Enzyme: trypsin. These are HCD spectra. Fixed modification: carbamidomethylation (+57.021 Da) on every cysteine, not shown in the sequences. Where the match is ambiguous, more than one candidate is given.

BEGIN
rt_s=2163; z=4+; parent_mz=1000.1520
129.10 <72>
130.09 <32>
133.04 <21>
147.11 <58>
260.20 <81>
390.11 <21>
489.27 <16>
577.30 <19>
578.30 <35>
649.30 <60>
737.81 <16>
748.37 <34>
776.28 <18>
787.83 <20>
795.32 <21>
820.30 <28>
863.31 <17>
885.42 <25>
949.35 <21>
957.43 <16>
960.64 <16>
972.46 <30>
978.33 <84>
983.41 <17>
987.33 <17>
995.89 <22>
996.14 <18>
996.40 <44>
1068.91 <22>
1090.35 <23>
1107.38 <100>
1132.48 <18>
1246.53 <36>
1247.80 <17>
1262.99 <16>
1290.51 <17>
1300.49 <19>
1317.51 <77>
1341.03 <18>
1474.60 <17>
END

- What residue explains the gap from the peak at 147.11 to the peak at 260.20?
  The separation is 113.09, consistent with leucine or isoleucine (L/I) at residue mass 113.08.

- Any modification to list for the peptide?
  Yes. Modification list: carbamylation on the N-terminus.

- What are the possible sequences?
  (carb)-DCRDWSDEPIKECGTNECLDNNGGCSHVCNDLK
ID confidence: 0.99

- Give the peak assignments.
  147.11 = y1 | 260.20 = y2 | 489.27 = y4 | 649.30 = y5 | 748.37 = y6 | 885.42 = y7 | 972.46 = y8 | 1132.48 = y9 | 1246.53 = y11 | 1474.60 = y13 | 737.81 = y13^2 | 795.32 = y14^2 | 996.40 = y17^2 | 1341.03 = y23^2 | 960.64 = y32^4 | 776.28 = b5 | 863.31 = b6 | 978.33 = b7 | 1107.38 = b8 | 1317.51 = b10 | 787.83 = b12^2 | 129.10 = y1-H2O | 130.09 = y1-NH3 | 1090.35 = b8-NH3 | 1300.49 = b10-NH3 | 995.89 = prec-NH3^4 | 390.11 = int(CND) | 133.04 = imm(C(cam)) | 996.14 = prec-NH3^4 M+1